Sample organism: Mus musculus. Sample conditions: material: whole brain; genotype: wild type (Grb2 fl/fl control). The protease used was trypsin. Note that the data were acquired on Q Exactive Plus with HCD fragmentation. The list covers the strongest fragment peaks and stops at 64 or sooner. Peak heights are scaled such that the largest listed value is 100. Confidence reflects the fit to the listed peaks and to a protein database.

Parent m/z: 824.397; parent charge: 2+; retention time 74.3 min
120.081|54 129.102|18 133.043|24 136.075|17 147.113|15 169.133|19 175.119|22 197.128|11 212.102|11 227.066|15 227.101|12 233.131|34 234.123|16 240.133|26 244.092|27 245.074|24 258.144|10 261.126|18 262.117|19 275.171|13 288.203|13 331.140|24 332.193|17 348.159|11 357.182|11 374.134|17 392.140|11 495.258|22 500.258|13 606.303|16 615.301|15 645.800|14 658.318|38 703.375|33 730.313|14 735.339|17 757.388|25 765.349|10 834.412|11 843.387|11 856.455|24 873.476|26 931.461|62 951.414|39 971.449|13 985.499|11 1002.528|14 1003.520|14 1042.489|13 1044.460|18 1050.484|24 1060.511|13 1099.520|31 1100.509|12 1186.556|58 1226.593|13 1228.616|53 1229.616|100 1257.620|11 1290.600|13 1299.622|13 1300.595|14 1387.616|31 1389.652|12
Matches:
1. NFSLSGAQIDDNNPR [strong]
PTMs: none
Theoretical neutral mass: 1646.7649 Da
Backbone bonds with an ion: 10 of 14
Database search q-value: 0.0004
Termini: one end was not made by the enzyme
Residues whose order the peaks leave open: N1-F2, N12-P14
What each peak is:
120.081|54 [imm(F)] 129.102|18 [?] 133.043|24 [?] 136.075|17 [?] 147.113|15 [?] 169.133|19 [?] 175.119|22 [y1] 197.128|11 [?] 212.102|11 [?] 227.066|15 [?] 227.101|12 [?] 233.131|34 [?] 234.123|16 [a2] 240.133|26 [int. LSG-H2O] 244.092|27 [?] 245.074|24 [?] 258.144|10 [int. LSG] 261.126|18 [?] 262.117|19 [b2] 275.171|13 [?] 288.203|13 [?] 331.140|24 [b3-H2O] 332.193|17 [?] 348.159|11 [?] 357.182|11 [?] 374.134|17 [?] 392.140|11 [?] 495.258|22 [?] 500.258|13 [y4] 606.303|16 [?] 615.301|15 [?] 645.800|14 [?] 658.318|38 [?] 703.375|33 [?] 730.313|14 [y6] 735.339|17 [?] 757.388|25 [?] 765.349|10 [?] 834.412|11 [?] 843.387|11 [y7] 856.455|24 [?] 873.476|26 [?] 931.461|62 [?] 951.414|39 [?] 971.449|13 [y8] 985.499|11 [?] 1002.528|14 [?] 1003.520|14 [?] 1042.489|13 [y9] 1044.460|18 [?] 1050.484|24 [?] 1060.511|13 [?] 1099.520|31 [y10] 1100.509|12 [?] 1186.556|58 [y11] 1226.593|13 [?] 1228.616|53 [?] 1229.616|100 [?] 1257.620|11 [?] 1290.600|13 [?] 1299.622|13 [y12] 1300.595|14 [?] 1387.616|31 [?] 1389.652|12 [?]